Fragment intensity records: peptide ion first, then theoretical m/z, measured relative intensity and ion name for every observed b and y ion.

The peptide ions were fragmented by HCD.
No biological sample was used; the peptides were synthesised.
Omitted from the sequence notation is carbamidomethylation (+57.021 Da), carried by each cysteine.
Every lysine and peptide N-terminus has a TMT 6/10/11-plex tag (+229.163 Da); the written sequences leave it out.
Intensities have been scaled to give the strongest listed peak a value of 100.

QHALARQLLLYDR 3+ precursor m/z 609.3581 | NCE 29
175.119 <94> <y1>
248.147 <6> <b2^2+>
283.666 <11> <b3^2+>
340.208 <9> <b4^2+>
358.229 <9> <b1>
375.727 <5> <b5^2+>
453.209 <6> <y3>
453.777 <26> <b6^2+>
495.288 <8> <b2>
517.806 <6> <b7^2+>
574.349 <14> <b8^2+>
630.891 <30> <b9^2+>
666.393 <6> <y11^2+>
679.377 <11> <y5>
687.433 <30> <b10^2+>
734.923 <23> <y12^2+>
750.446 <3> <b5>
768.964 <12> <b11^2+>
792.461 <8> <y6>
826.478 <100> <b12^2+>
920.520 <8> <y7>

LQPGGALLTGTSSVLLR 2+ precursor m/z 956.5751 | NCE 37
175.119 <27> <y1>
288.203 <4> <y2>
343.254 <82> <b1>
401.287 <4> <y3>
471.313 <100> <b2>
500.355 <3> <y4>
568.366 <2> <b3>
587.388 <3> <y5>
625.387 <5> <b4>
674.420 <4> <y6>
682.409 <5> <b5>
721.422 <2> <y15^2+>
753.446 <15> <b6>
775.467 <3> <y7>
832.489 <9> <y8>
866.530 <16> <b7>
933.536 <16> <y9>
979.614 <12> <b8>
1046.620 <13> <y10>
1080.661 <5> <b9>
1137.683 <2> <b10>
1159.704 <9> <y11>
1230.742 <4> <y12>
1238.731 <2> <b11>
1287.763 <5> <y13>
1325.763 <2> <b12>
1344.785 <11> <y14>
1412.795 <2> <b13>
1441.837 <91> <y15>
1511.863 <2> <b14>
1569.896 <16> <y16>
1624.947 <2> <b15>
1738.031 <4> <b16>

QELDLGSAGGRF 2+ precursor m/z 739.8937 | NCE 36
166.086 <13> <y1>
322.187 <3> <y2>
358.229 <25> <b1>
379.209 <2> <y3>
436.230 <4> <y4>
487.271 <41> <b2>
507.267 <5> <y5>
594.299 <4> <y6>
600.355 <15> <b3>
651.321 <13> <y7>
657.354 <16> <b11^2+>
715.382 <100> <b4>
764.405 <91> <y8>
828.466 <17> <b5>
879.432 <14> <y9>
885.488 <20> <b6>
972.520 <15> <b7>
992.516 <18> <y10>
1043.557 <6> <b8>
1100.578 <6> <b9>
1121.559 <18> <y11>
1157.600 <11> <b10>

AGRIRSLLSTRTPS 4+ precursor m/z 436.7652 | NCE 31
203.103 <50> <y2>
290.854 <25> <b6^3+>
301.207 <25> <b1>
366.243 <25> <b8^3+>
514.653 <100> <b12^3+>
561.299 <25> <y5>
648.331 <100> <y6>

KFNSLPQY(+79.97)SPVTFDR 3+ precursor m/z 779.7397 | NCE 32
175.119 <24> <y1>
290.146 <3> <y2>
294.218 <3> <b1^2+>
367.752 <4> <b2^2+>
424.773 <14> <b3^2+>
437.214 <4> <y3>
468.289 <47> <b4^2+>
524.831 <100> <b5^2+>
538.262 <17> <y4>
573.358 <3> <b6^2+>
587.428 <3> <b1>
596.755 <2> <y9^2+>
637.387 <8> <b7^2+>
645.282 <64> <y10^2+>
701.824 <2> <y11^2+>
734.383 <12> <y6>
734.497 <2> <b2>
758.902 <4> <b8^2+>
802.418 <8> <b9^2+>
821.415 <10> <y7>
848.539 <5> <b3>
900.479 <5> <b11^2+>
935.571 <8> <b4>
1048.656 <26> <b5>
1064.445 <10> <y8>
1082.050 <6> <b14^2+>
1289.556 <41> <y10>
1489.672 <3> <y12>

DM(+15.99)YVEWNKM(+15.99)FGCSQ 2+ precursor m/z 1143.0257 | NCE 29
234.108 <4> <y2>
345.197 <54> <b1>
492.233 <12> <b2>
598.229 <4> <y5>
655.296 <17> <b3>
754.364 <21> <b4>
770.897 <21> <b8^2+>
844.415 <17> <b9^2+>
883.407 <29> <b5>
917.949 <17> <b10^2+>
946.460 <8> <b11^2+>
1026.475 <17> <b12^2+>
1069.486 <12> <b6>
1069.991 <38> <b13^2+>
1102.522 <100> <y7>
1183.529 <8> <b7>
1216.565 <12> <y8>
1402.645 <12> <y9>
1531.687 <8> <y10>
1630.755 <4> <y11>

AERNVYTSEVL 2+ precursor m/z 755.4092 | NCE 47
132.102 <38> <y1>
231.170 <35> <y2>
301.207 <100> <b1>
400.235 <38> <b5^2+>
430.250 <100> <b2>
481.766 <44> <b6^2+>
532.290 <38> <b7^2+>
575.806 <32> <b8^2+>
586.351 <35> <b3>
640.328 <26> <b9^2+>
700.394 <21> <b4>
799.462 <18> <b5>
962.526 <9> <b6>
1063.573 <12> <b7>
1080.568 <6> <y9>
1150.605 <9> <b8>
1279.648 <9> <b9>

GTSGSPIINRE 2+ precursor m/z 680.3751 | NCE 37
148.060 <1> <y1>
287.192 <20> <b1>
304.162 <11> <y2>
371.216 <1> <y6^2+>
388.239 <18> <b2>
418.204 <12> <y3>
475.271 <13> <b3>
531.289 <11> <y4>
532.293 <21> <b4>
606.849 <33> <b10^2+>
619.325 <100> <b5>
644.373 <3> <y5>
716.378 <5> <b6>
741.425 <22> <y6>
828.457 <8> <y7>
829.462 <79> <b7>
885.479 <12> <y8>
942.546 <20> <b8>
972.511 <16> <y9>
1056.589 <11> <b9>
1073.559 <27> <y10>